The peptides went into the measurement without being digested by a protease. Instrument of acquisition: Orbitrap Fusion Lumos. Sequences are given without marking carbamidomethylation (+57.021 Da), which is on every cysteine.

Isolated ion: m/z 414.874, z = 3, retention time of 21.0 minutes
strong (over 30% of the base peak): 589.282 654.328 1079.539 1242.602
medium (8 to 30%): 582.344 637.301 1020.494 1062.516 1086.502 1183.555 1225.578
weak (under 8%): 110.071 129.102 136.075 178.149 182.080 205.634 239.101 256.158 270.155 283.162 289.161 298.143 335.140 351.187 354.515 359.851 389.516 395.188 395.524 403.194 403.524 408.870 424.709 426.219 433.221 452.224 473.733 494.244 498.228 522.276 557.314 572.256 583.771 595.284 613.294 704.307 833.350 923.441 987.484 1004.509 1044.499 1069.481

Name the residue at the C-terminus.
Tyrosine [Y].

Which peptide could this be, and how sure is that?
RPREDHGRGY - firm, 99%

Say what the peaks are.
1242.602  parent
654.328  b_5
589.282  y_5
1086.502  y_9
637.301  b_5-NH3
452.224  y_4
1044.499  b_9-NH3
110.071  immonium H
987.484  b_8-NH3
136.075  immonium Y
498.228  int PRED
1069.481  y_9-NH3
1004.509  b_8
572.256  y_5-NH3
408.870  parent-H2O^3
704.307  y_6
522.276  b_4-NH3
833.350  y_7
270.155  b_4^2
424.709  b_7^2
182.080  y_1
494.244  b_8-NH3^2
205.634  b_3^2
239.101  y_2
351.187  int HGR

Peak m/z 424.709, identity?
The peak at m/z 424.709 is assigned to b_7^2, which represents the first 7 residues (RPREDHG), charge 2+.

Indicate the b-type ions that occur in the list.
b3, b4, b5, b7 and b8.

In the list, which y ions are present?
y1, y2, y4, y5, y6, y7 and y9.